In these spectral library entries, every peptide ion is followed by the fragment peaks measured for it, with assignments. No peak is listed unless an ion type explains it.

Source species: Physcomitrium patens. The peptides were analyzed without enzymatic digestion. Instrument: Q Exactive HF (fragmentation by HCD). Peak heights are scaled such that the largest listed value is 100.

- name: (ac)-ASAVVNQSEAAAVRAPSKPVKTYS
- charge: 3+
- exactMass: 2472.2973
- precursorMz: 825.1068
m/z | abundance [%] | assignment
:-: | :-: | :-:
183.08 | 6 | b2-H2O
201.09 | 9 | b2
244.13 | 3 | a3
254.11 | 36 | b3-H2O
258.15 | 5 | SAV internal
272.12 | 75 | b3
343.20 | 5 | a4
371.19 | 63 | b4
470.26 | 13 | b5
498.26 | 4 | y4
694.38 | 8 | y6
702.40 | 3 | y13^2
712.36 | 4 | b7
734.74 | 4 | y21^3
737.92 | 4 | y14^2
773.44 | 5 | y15^2
819.44 | 4 | precursor-NH3^3
837.96 | 7 | y16^2
881.48 | 26 | y17^2
937.00 | 6 | y18-NH3^2
945.51 | 15 | y18^2
994.02 | 12 | y19-NH3^2
1002.53 | 75 | y19^2
1043.06 | 4 | y20-H2O^2
1052.06 | 100 | y20^2
1093.09 | 5 | y21-NH3^2
1101.60 | 28 | y21^2
1137.12 | 3 | y22^2
1137.62 | 5 | y22^2 isotope
Match confidence: confident

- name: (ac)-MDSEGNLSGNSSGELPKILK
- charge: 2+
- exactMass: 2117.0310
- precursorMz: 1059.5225
m/z | abundance [%] | assignment
:-: | :-: | :-:
174.06 | 7 | b1
226.15 | 10 | PK internal
260.20 | 18 | y2
289.09 | 12 | b2
358.11 | 16 | b3-H2O
373.28 | 12 | y3
376.12 | 15 | b3
452.32 | 8 | LPKI internal
487.15 | 29 | b4-H2O
505.16 | 22 | b4
562.18 | 18 | b5
598.43 | 72 | y5
676.23 | 14 | b6
711.51 | 19 | y6
721.92 | 7 | y14^2
778.94 | 9 | y15^2
789.31 | 65 | b7
807.45 | 20 | y16^2
876.34 | 8 | b8
897.58 | 14 | y8
915.49 | 26 | y18^2
973.00 | 14 | y19^2
984.61 | 17 | y9
1050.52 | 20 | precursor-H2O^2
1051.02 | 42 | precursor-NH3^2
1071.64 | 20 | y10
1185.69 | 11 | y11
1242.71 | 55 | y12
1312.72 | 11 | y13-NH3
1329.74 | 100 | y13
1442.82 | 25 | y14
1556.87 | 9 | y15
1596.86 | 7 | y16-NH3
1613.89 | 25 | y16
1858.85 | 8 | b18
1859.86 | 9 | b18 isotope
Match confidence: confident

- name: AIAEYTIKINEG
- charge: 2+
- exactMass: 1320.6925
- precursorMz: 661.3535
m/z | abundance [%] | assignment
:-: | :-: | :-:
136.08 | 9 | immonium Y
157.13 | 100 | a2
173.09 | 12 | AE-CO internal
185.13 | 77 | b2
187.07 | 15 | y2-H2O
201.09 | 31 | AE internal
242.19 | 6 | IK internal
244.09 | 10 | NE internal
256.17 | 35 | b3
319.13 | 7 | y3
357.21 | 10 | a4
364.15 | 10 | AEY internal
385.21 | 17 | b4
456.32 | 7 | TIKI internal
465.20 | 8 | AEYT internal
485.27 | 7 | KINE internal
560.30 | 38 | y5
673.39 | 23 | y6
774.44 | 40 | y7
920.48 | 8 | y8-NH3
937.50 | 45 | y8
1003.58 | 8 | b9
1048.53 | 6 | y9-H2O
1066.54 | 21 | y9
1117.63 | 6 | b10
1120.56 | 12 | y10-NH3
1137.58 | 49 | y10
Match confidence: confident